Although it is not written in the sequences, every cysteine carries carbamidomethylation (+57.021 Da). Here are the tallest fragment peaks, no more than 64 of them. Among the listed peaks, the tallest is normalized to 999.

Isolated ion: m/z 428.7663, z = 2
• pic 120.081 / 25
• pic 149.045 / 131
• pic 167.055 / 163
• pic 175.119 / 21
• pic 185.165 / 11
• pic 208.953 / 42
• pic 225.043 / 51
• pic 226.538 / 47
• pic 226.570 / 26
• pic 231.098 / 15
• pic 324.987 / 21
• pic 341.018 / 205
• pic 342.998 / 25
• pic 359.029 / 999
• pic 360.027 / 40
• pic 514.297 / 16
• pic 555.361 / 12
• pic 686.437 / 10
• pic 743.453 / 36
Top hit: IGSLTPLR
Estimated confidence: 90%
Modified residues: none | Formula: C38H69N11O11 | Backbone bonds with an ion: 2 of 7 | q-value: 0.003 | From protein: asparagine--tRNA ligase (FOMPIDRAFT_1022841, S8EBY0) | Measured neutral mass: 855.518 Da
What each peak is:
175.119	y1
743.453	y7

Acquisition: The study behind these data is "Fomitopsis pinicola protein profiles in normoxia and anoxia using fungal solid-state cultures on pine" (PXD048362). Sample species: Fomitopsis pinicola. Enzymatic digestion was performed using trypsin. The peptides were measured on Orbitrap Exploris 480.